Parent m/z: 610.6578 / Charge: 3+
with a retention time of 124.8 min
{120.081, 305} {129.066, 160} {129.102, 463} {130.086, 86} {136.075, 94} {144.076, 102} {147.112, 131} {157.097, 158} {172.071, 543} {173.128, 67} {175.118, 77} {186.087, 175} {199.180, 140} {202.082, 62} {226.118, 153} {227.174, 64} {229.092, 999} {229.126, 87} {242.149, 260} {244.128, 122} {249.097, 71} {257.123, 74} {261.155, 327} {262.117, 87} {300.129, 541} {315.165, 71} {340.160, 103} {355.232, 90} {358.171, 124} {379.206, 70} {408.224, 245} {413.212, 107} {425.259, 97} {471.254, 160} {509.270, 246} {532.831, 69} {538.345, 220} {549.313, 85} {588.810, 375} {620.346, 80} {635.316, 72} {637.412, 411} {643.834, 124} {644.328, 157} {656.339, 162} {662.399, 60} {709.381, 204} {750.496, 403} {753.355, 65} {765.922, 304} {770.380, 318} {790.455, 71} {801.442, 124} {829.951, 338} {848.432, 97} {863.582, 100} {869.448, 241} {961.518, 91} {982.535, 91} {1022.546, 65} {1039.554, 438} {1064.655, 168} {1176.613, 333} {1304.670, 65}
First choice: [Carbamyl]-GAGALLQHGLVNFTFNK [secure]
Modifications: carbamylation on the N-terminus; Monoisotopic mass: 1828.9584 Da; Precursor mass error: -3.7 ppm; Share of listed intensity explained: 72%; Backbone bonds with an ion: 15 of 16; Protein match: Serine--tRNA ligase, mitochondrial (SARS2, Q9NP81); Organism: Homo sapiens
Annotated peaks:
229.092 → b3
172.071 → b2
300.129 → b4
129.102 → y1-H2O
1039.554 → y9
588.810 → y10(2+)
829.951 → y15(2+)
1176.613 → y10
261.155 → y2
770.380 → y6
120.081 → imm(F)
765.922 → y13(2+)
242.149 → internal LQ
509.270 → y4
408.224 → y3
869.448 → y7
709.381 → y12(2+)
656.339 → y5
129.066 → internal AG
644.328 → y11-NH3(2+)
199.180 → internal LL-CO
147.112 → y1
643.834 → y11-H2O(2+)
801.442 → y14(2+)
244.128 → y2-NH3
413.212 → b5
144.076 → a2
848.432 → b9
982.535 → y8
961.518 → b10
355.232 → internal LLQ
262.117 → internal NF
130.086 → y1-NH3
379.206 → internal LQH
753.355 → y6-NH3
1304.670 → y11
227.174 → internal LL

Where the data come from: Sample: Homo sapiens. Sample conditions: run type: fraction series; strain: HEK293; material: cells; dose: 1 mg peptide; fraction: 06. The proteins were cleaved with trypsin. MS/MS fragmentation: HCD.